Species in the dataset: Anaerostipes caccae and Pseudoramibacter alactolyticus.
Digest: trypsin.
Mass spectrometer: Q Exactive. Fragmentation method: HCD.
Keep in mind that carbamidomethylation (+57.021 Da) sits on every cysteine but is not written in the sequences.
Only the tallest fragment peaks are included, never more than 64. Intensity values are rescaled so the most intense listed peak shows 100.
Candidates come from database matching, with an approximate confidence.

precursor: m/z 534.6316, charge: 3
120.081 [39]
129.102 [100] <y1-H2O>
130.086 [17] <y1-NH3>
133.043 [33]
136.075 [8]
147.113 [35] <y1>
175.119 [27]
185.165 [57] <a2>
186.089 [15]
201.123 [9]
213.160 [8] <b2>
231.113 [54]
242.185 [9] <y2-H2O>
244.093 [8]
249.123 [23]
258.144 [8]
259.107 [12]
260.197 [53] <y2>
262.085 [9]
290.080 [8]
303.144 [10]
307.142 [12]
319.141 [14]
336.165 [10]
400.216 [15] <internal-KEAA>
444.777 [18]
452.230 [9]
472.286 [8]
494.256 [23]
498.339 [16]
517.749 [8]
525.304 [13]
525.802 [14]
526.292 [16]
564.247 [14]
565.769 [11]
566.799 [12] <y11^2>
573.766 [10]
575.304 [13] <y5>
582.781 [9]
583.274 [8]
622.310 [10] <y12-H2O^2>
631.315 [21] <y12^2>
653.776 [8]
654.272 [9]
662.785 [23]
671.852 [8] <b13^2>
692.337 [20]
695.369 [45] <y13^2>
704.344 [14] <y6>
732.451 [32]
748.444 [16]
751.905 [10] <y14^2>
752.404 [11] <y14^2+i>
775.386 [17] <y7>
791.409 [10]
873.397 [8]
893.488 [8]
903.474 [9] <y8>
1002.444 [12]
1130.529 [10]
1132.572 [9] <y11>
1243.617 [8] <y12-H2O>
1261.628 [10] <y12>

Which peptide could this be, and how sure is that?
VIKEAASKAEAEDIK
Probability correct: 0.99

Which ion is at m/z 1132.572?
The ion y11 accounts for m/z 1132.572: the last 11 residues (AASKAEAEDIK), charge 1+.

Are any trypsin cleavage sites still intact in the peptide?
Number missed: 2, directly after K3 and K8.